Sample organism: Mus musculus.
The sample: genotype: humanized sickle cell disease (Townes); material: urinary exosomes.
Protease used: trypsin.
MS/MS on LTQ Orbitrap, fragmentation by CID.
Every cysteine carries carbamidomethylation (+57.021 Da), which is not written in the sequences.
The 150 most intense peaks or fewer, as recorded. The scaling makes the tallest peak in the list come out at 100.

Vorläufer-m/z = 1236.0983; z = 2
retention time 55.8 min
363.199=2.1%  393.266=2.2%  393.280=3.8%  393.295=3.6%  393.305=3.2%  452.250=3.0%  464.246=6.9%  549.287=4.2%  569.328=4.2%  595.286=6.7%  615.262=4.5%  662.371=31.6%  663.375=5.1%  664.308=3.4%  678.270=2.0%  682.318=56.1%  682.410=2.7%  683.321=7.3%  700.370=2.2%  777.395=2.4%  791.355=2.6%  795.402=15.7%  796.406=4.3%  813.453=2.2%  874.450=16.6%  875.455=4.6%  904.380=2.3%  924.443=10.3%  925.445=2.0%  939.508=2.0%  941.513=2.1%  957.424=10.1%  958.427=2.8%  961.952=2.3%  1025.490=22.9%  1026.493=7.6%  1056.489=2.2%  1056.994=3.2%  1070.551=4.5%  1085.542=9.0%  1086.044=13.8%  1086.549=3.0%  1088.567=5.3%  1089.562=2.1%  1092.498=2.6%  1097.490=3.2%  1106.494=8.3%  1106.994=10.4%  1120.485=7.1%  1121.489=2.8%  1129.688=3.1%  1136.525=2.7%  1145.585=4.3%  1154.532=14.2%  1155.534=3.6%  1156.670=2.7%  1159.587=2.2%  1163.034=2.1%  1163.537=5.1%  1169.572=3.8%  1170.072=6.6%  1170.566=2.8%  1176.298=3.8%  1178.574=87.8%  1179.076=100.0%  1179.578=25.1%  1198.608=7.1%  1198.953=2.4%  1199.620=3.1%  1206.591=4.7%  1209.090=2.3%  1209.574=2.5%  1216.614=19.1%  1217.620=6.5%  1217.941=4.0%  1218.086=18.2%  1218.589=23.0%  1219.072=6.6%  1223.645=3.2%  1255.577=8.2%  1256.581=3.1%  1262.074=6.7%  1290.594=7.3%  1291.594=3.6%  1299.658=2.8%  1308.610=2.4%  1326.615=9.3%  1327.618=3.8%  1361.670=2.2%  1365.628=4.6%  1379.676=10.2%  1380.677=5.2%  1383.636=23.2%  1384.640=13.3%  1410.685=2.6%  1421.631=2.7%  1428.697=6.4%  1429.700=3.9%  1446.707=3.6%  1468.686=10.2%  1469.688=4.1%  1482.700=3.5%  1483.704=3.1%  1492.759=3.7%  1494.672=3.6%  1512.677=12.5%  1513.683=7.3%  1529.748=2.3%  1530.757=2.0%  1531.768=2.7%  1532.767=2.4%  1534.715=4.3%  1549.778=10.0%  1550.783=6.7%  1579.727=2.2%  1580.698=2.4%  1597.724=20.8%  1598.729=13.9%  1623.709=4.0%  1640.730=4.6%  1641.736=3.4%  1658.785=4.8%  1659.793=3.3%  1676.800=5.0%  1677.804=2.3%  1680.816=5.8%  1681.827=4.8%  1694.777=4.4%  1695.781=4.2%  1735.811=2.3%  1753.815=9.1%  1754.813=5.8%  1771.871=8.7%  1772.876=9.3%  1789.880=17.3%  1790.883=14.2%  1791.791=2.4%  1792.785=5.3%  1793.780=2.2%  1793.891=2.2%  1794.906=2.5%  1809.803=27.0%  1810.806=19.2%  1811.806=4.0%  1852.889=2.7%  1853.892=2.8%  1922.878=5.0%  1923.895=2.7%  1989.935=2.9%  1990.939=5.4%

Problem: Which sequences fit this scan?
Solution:
1. MSVSTLVLQEGATETEISMTSTR: fairly confident

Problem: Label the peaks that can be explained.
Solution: y6 = 682.318, y13 = 1383.636, y9 = 1025.490, b12 = 1216.614, b17 = 1789.880, y7 = 795.402, y10 = 1154.532, b17 13C = 1790.883, y13 13C = 1384.640, y14 = 1512.677, y8 = 924.443, b17-H2O 13C = 1772.876, y12 = 1326.615, y16 = 1753.815, b17-H2O = 1771.871, y11 = 1255.577, y9 13C = 1026.493, y6 13C = 683.321, y14 13C = 1513.683, b12-H2O = 1198.608, y4 = 464.246, y5 = 595.286, b12 13C = 1217.620, b14-H2O = 1428.697, y16 13C = 1754.813, b19-NH3 = 1990.939, b10 = 1088.567, b16 = 1676.800, b16-H2O = 1658.785, y13-H2O = 1365.628, y15 = 1640.730, b10-H2O = 1070.551, y7 13C = 796.406, b11 = 1145.585, y15-NH3 = 1623.709, b14-H2O 13C = 1429.700, y12 13C = 1327.618, b14 = 1446.707, y10 13C = 1155.534, y14-H2O = 1494.672, y6-H2O = 664.308, y15 13C = 1641.736, b16-H2O 13C = 1659.793, b12-H2O 13C = 1199.620, y11 13C = 1256.581, b19-H2O = 1989.935, y17 13C = 1853.892, b13-H2O = 1299.658, y17 = 1852.889, y10-H2O = 1136.525, b15-H2O 13C2 = 1531.768, y12-H2O = 1308.610, y7-H2O = 777.395, b15-H2O 13C3 = 1532.767, b16 13C = 1677.804, b15-H2O = 1529.748, y16-H2O = 1735.811, b8-H2O = 813.453, b7-H2O = 700.370, b9-H2O = 941.513, b10 13C = 1089.562, y3 = 363.199, y8 13C = 925.445, b15-H2O 13C = 1530.757